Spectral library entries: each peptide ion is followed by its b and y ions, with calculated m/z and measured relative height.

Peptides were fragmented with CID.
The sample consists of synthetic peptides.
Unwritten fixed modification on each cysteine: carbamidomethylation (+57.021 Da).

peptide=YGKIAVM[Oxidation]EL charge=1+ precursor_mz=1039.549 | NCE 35
<pre>
349.187/0.06 [b3]
408.180/0.05 [y3]
462.271/0.18 [b4]
507.248/0.03 [y4]
533.308/0.26 [b5]
578.285/0.05 [y5]
632.377/1.00 [b6]
691.370/0.08 [y6]
779.412/0.28 [b7]
819.464/0.18 [y7]
876.486/0.02 [y8]
908.455/0.48 [b8]
</pre>

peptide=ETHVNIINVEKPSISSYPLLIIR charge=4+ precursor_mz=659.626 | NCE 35
<pre>
201.147/0.01 [y3++]
231.098/0.01 [b2]
234.116/0.01 [b4++]
288.203/0.04 [y2]
291.138/0.01 [b5++]
314.231/0.01 [y5++]
362.758/0.50 [y6++]
368.156/0.01 [b3]
401.287/0.16 [y3]
404.222/0.07 [b7++]
426.566/0.01 [b11+++]
444.289/0.04 [y7++]
458.917/0.01 [b12+++]
461.243/0.04 [b8++]
467.225/0.02 [b4]
487.805/0.02 [y8++]
487.928/0.02 [b13+++]
496.305/0.04 [y13+++]
510.777/0.06 [b9++]
514.371/0.18 [y4]
525.623/0.03 [b14+++]
531.321/0.05 [y9++]
539.319/0.04 [y14+++]
554.633/0.09 [b15+++]
572.342/0.08 [y15+++]
575.299/0.03 [b10++]
581.268/0.02 [b5]
610.356/0.07 [y16+++]
627.455/0.16 [y5]
631.379/0.15 [y11++]
637.999/0.16 [b17+++]
639.346/0.10 [b11++]
648.051/0.10 [y17+++]
670.349/0.16 [b18+++]
679.906/0.01 [y12++]
685.745/0.01 [y18+++]
687.872/0.02 [b12++]
694.352/0.08 [b6]
724.508/1.00 [y6]
731.388/0.04 [b13++]
743.953/0.02 [y13++]
756.782/0.02 [y20+++]
783.434/0.18 [b21+++]
787.930/0.09 [b14++]
802.469/0.07 [y21+++]
807.436/0.06 [b7]
808.475/0.08 [y14++]
831.446/0.10 [b15++]
858.009/0.19 [y15++]
874.963/0.47 [b16++]
887.571/0.04 [y7]
915.030/0.13 [y16++]
921.479/0.03 [b8]
956.494/0.56 [b17++]
971.572/0.01 [y17++]
974.603/0.02 [y8]
1005.021/0.01 [b18++]
1020.547/0.01 [b9]
1061.563/0.04 [b19++]
1061.635/0.04 [y9]
1134.670/0.01 [y20++]
1149.590/0.02 [b10]
1174.719/0.01 [y10]
1261.751/0.01 [y11]
1277.685/0.01 [b11]
</pre>

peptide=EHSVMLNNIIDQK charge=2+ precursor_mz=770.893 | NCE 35
<pre>
267.109/0.35 [b2]
275.171/0.42 [y2]
349.171/0.02 [b6++]
354.141/0.20 [b3]
390.198/0.56 [y3]
453.209/0.08 [b4]
463.213/0.03 [b8++]
479.272/0.01 [y8++]
503.282/0.51 [y4]
519.755/0.01 [b9++]
544.792/0.03 [y9++]
576.298/0.04 [b10++]
584.250/0.21 [b5]
616.366/0.17 [y5]
633.811/0.15 [b11++]
697.334/0.48 [b6]
706.372/0.32 [y12++]
730.409/0.34 [y6]
811.377/0.16 [b7]
844.452/0.91 [y7]
925.420/0.08 [b8]
957.536/0.64 [y8]
1038.504/0.26 [b9]
1088.577/0.96 [y9]
1151.588/0.47 [b10]
1187.645/0.45 [y10]
1266.615/0.77 [b11]
1274.677/1.00 [y11]
1394.673/0.14 [b12]
</pre>

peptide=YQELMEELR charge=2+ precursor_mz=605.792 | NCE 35
<pre>
175.119/0.01 [y1]
288.203/0.06 [y2]
292.129/0.30 [b2]
339.168/0.01 [y5++]
395.710/0.01 [y6++]
417.246/0.07 [y3]
421.172/0.16 [b3]
460.231/0.01 [y7++]
524.261/0.04 [y8++]
534.256/0.12 [b4]
546.288/0.20 [y4]
665.296/0.07 [b5]
677.329/0.32 [y5]
790.413/0.30 [y6]
794.339/0.04 [b6]
919.455/1.00 [y7]
923.382/0.04 [b7]
1036.466/0.04 [b8]
1047.514/0.01 [y8]
</pre>

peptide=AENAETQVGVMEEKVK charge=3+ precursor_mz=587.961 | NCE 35
<pre>
201.087/0.06 [b2]
246.181/0.01 [y2]
252.163/0.01 [y4++]
315.130/0.02 [b3]
374.276/0.01 [y3]
382.205/0.01 [y6++]
386.167/0.02 [b4]
431.739/0.01 [y7++]
460.250/0.01 [y8++]
503.319/0.01 [y4]
509.784/0.01 [y9++]
515.210/0.01 [b5]
573.813/0.01 [y10++]
616.257/0.01 [b6]
624.337/0.07 [y11++]
632.361/0.01 [y5]
688.858/0.18 [y12++]
724.377/0.19 [y13++]
744.316/0.01 [b7]
763.402/0.01 [y6]
781.398/1.00 [y14++]
808.385/0.01 [b15++]
843.384/0.01 [b8]
845.919/0.04 [y15++]
862.470/0.01 [y7]
900.406/0.01 [b9]
919.492/0.01 [y8]
999.474/0.01 [b10]
1018.560/0.01 [y9]
1130.515/0.01 [b11]
1146.619/0.01 [y10]
1247.666/0.01 [y11]
1259.557/0.01 [b12]
</pre>

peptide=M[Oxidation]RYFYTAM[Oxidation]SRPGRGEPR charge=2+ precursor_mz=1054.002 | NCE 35
<pre>
304.144/0.01 [b2]
401.214/0.13 [y3]
458.236/0.36 [y4]
467.207/0.02 [b3]
506.276/0.01 [y9++]
579.793/0.01 [y10++]
614.276/0.09 [b4]
614.337/0.09 [y5]
615.312/0.02 [y11++]
670.300/0.01 [b10++]
671.358/0.06 [y6]
747.337/0.05 [b12++]
747.368/0.05 [y13++]
768.411/0.75 [y7]
777.339/0.02 [b5]
825.387/0.15 [b13++]
853.898/0.79 [b14++]
878.387/0.12 [b6]
902.433/0.60 [y15++]
918.419/1.00 [b15++]
924.512/0.30 [y8]
949.424/0.14 [b7]
966.946/0.78 [b16++]
980.484/0.57 [y16++]
1011.544/0.54 [y9]
1096.459/0.11 [b8]
1158.580/0.05 [y10]
1183.491/0.09 [b9]
1229.617/0.13 [y11]
1330.664/0.01 [y12]
1339.592/0.37 [b10]
1493.666/0.10 [b12]
1493.728/0.10 [y13]
1640.796/0.02 [y14]
1649.768/0.13 [b13]
1706.789/0.45 [b14]
1803.859/0.06 [y15]
1835.832/0.44 [b15]
</pre>

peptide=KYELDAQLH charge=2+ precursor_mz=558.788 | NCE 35
<pre>
156.077/0.01 [y1]
269.161/0.15 [y2]
292.145/0.10 [y5++]
292.166/0.10 [b2]
325.163/0.01 [b5++]
348.687/0.01 [y6++]
360.682/0.01 [b6++]
397.219/0.04 [y3]
413.209/0.01 [y7++]
421.208/0.09 [b3]
424.711/0.01 [b7++]
468.257/0.42 [y4]
481.253/0.01 [b8++]
494.740/0.03 [y8++]
534.292/0.09 [b4]
583.283/0.24 [y5]
649.319/0.33 [b5]
696.367/0.37 [y6]
720.356/0.09 [b6]
825.410/0.56 [y7]
848.415/0.19 [b7]
961.499/0.95 [b8]
988.473/1.00 [y8]
</pre>

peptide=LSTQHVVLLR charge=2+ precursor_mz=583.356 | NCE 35
<pre>
175.119/0.05 [y1]
201.123/0.03 [b2]
284.148/0.05 [b5++]
288.203/0.11 [y2]
300.216/0.01 [y5++]
302.171/0.01 [b3]
368.745/0.28 [y6++]
383.216/0.01 [b7++]
401.287/0.33 [y3]
430.230/0.03 [b4]
432.774/0.08 [y7++]
483.298/0.75 [y8++]
496.300/0.01 [b9++]
500.355/0.74 [y4]
526.814/0.71 [y9++]
567.289/0.21 [b5]
599.424/0.61 [y5]
666.357/0.30 [b6]
736.483/1.00 [y6]
765.425/0.22 [b7]
864.541/0.23 [y7]
878.509/0.13 [b8]
965.589/0.13 [y8]
991.594/0.16 [b9]
1052.621/0.02 [y9]
</pre>